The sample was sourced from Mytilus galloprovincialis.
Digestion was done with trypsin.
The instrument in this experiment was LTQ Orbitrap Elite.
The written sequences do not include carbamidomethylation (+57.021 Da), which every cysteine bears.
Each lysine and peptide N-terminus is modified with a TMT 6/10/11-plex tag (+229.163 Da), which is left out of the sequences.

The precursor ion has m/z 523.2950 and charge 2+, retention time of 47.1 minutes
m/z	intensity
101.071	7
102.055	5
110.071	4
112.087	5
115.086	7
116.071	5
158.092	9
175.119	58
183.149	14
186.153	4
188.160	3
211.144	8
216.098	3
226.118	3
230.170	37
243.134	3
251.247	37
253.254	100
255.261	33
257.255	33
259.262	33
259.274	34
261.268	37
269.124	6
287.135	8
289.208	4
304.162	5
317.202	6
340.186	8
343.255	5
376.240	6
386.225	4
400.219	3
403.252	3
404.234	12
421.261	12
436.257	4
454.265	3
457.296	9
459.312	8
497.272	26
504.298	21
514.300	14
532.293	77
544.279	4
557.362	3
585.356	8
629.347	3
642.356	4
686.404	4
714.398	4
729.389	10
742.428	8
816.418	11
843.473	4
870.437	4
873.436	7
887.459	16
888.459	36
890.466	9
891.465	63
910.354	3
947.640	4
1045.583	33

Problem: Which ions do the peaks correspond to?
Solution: 175.12: y1, 304.16: y2, 514.30: y4, 642.36: y5, 729.39: y6, 317.20: b1, 404.23: b2, 532.29: b3, 629.35: b4, 742.43: b5, 158.09: y1-NH3, 287.14: y2-NH3, 400.22: y3-NH3, 497.27: y4-NH3, 386.23: b2-H2O, 289.21: a1, 376.24: a2, 504.30: a3, 1045.58: precursor, 340.19: PLE internal, 101.07: immonium Q, 102.06: immonium E, 112.09: immonium R-NH3, 230.17: tag ion

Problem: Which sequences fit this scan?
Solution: SSQPLER (99%)